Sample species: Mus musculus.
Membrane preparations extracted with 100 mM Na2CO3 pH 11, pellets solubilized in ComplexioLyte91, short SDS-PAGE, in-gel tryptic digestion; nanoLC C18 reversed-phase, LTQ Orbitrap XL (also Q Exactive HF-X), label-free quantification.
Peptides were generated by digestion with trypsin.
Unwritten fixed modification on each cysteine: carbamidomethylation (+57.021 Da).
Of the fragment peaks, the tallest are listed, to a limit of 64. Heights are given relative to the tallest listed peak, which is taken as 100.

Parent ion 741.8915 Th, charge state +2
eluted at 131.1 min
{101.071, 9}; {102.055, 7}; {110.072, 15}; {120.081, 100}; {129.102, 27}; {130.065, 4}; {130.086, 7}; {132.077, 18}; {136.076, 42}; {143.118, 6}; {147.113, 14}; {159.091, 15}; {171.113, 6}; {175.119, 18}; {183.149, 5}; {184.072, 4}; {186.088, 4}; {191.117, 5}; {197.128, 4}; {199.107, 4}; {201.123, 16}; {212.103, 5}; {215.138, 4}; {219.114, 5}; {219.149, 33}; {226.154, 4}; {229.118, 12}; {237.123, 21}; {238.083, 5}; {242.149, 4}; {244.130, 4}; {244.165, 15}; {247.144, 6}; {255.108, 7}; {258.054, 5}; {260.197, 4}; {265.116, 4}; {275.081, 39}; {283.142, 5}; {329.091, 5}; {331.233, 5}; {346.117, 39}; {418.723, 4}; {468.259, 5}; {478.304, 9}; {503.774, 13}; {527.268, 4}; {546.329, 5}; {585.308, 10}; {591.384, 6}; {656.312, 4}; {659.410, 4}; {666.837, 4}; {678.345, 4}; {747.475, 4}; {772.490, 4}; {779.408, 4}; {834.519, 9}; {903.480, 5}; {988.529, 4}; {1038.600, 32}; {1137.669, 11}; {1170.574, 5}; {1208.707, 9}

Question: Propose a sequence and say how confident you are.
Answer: NCAVGFSGVLFALK
Estimated confidence: firm

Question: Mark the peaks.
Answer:
120.08 → imm. F
275.08 → b2
346.12 → b3
1038.60 → y10
129.10 → y1-H2O
147.11 → y1
1137.67 → y11
834.52 → y8
1208.71 → y12
478.30 → y4
130.09 → y1-NH3
171.11 → AV internal
591.38 → y5
143.12 → AV-CO internal
219.11 → FA internal
331.23 → y3
258.05 → b2-NH3
329.09 → b3-NH3
191.12 → FA-CO internal
260.20 → y2
747.48 → y7
244.13 → SGV internal

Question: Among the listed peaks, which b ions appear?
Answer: b2 and b3.

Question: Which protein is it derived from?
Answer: Rhomboid-related protein 4 (Rhbdd1, Q8BHC7), residues 138 to 151.

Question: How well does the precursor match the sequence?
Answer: Calculated m/z: 741.8923; error: -1.1 ppm.